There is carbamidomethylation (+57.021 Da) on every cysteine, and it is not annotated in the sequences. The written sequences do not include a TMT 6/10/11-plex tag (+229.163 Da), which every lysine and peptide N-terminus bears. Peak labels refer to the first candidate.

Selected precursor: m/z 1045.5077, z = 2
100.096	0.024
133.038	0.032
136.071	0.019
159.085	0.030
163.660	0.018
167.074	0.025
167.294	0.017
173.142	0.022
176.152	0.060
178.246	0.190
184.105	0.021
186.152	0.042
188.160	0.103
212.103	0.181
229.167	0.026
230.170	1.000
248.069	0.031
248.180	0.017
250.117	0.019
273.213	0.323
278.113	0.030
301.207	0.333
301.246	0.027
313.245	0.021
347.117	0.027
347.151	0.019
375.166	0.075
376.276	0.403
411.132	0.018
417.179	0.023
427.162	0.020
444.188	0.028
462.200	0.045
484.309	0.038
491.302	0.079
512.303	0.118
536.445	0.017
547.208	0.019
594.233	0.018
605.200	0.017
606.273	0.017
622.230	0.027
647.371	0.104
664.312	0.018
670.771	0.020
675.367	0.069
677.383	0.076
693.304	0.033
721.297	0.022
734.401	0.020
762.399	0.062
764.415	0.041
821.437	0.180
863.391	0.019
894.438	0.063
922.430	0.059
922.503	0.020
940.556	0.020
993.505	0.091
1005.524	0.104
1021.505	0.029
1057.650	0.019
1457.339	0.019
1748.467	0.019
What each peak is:
230.170,intact tag
376.276,y1
301.207,b1
273.213,a1
821.437,y5
512.303,b3
1005.524,y7-CH4SO
647.371,a4
993.505,a7
491.302,y2
677.383,y3
375.166,PNY internal
675.367,b4
894.438,a6
762.399,b5
922.430,b6
462.200,PNYS internal
764.415,y4
484.309,a3
1021.505,b7
622.230,PNYSC internal
721.297,PNYSCV internal
734.401,a5
411.132,YSC internal
Leading candidate: APNYSCVM[+15.9949]TGSWDK
Chance of being right: 99%
Modified residues: oxidation on M8
Formula: C85[13C]8H142N20[15N]2O28S2
Calculated monoisotopic mass: 2089.0014 Da
Precursor error: -0.3 ppm
Protein: mRNA export factor RAE1 (RAE1, P78406)
Position in protein: 138-151
Precursor neutral mass: 2089.001 Da
Residues whose order the peaks leave open: P2-N3, M8-T9

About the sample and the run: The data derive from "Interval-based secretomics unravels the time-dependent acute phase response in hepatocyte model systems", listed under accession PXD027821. The specimen is from Homo sapiens. Conditions of this sample: material: secretome (cell culture supernatant). The protease used was trypsin. Measurements were performed with Q Exactive as the instrument.